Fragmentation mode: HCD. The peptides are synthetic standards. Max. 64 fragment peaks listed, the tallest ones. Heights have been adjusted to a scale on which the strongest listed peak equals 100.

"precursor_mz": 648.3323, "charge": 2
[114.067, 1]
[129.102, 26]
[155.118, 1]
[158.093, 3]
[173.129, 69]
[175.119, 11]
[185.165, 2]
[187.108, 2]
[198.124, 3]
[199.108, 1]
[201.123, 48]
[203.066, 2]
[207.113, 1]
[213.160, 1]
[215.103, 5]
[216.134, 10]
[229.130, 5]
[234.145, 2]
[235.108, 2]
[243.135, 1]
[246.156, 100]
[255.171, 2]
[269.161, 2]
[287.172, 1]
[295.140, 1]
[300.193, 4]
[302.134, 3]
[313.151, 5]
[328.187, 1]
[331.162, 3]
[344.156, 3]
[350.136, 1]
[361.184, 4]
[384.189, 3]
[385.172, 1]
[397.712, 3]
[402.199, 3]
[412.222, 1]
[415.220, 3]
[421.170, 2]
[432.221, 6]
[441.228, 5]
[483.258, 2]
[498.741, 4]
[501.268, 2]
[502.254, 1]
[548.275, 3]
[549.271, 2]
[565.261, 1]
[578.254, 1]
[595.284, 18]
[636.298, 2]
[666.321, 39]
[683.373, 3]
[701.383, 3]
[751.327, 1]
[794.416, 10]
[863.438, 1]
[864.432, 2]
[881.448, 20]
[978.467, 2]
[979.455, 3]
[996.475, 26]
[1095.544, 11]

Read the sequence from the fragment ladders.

Precursor m/z 648.3323, charge 2+, neutral mass 1294.650 Da.

With water plus a proton (19.018) as the starting point, the y ladder from the C-terminus reads:
y1 175.119: +156.101 = R
y2 246.156: +71.037 = A
y3 361.184: +115.028 = D
y4 432.221: +71.037 = A
y5 595.284: +163.063 = Y
y6 666.321: +71.037 = A
y7 794.416: +128.095 = K
y8 881.448: +87.032 = S
y9 996.475: +115.027 = D
y10 1095.544: +99.069 = V
Mass difference, last y ion to MH+: 200.11 = a gap that fits L/I + S, or T + V (order open)

b series, N-terminal residue first, counted from a proton (1.007):
b2 201.123: +200.116 = a gap that fits L/I + S, or T + V (order open)
b3 300.193: +99.070 = V
b4 415.220: +115.027 = D
b5 502.254: +87.034 = S
b7 701.383: +199.129 = a gap that fits A + K (order open)

Combined: [200.116 Da]VDSKAYADAR. These steps give only the mass of each gap.

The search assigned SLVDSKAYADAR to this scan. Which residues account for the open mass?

Gap 200.116 -> SL (200.116)
Peptide mass: 1294.652 Da (calculated).

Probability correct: 0.99
Ion assignments: y2 246.156 | a2 173.129 | b2 201.123 | y6 666.321 | y9 996.475 | y8 881.448 | y5 595.284 | y10 1095.544 | y1 175.119 | y7 794.416 | int. SK 216.134 | y4 432.221 | y8^2+ 441.228 | int. DSK-H2O 313.151 | int. VD 215.103 | y2-NH3 229.130 | b3 300.193 | y9^2+ 498.741 | y3 361.184 | y10^2+ 548.275 | int. DSKA 402.199 | b7 701.383 | b4 415.220 | y7^2+ 397.712 | y1-NH3 158.093 | y9-NH3 979.455 | b7-H2O 683.373 | int. VDS 302.134 | int. SK-H2O 198.124 | y3-NH3 344.156 | int. DSK 331.162 | y9-H2O 978.467 | int. LV-CO 185.165 | int. AYAD 421.170 | int. AY 235.108 | int. VD-CO 187.108 | int. DS 203.066 | int. SKA-H2O 269.161 | int. LVD 328.187 | int. SKA 287.172 | b5 502.254 | int. YAD 350.136 | int. AY-CO 207.113 | y5-NH3 578.254 | int. LV 213.160 | y8-H2O 863.438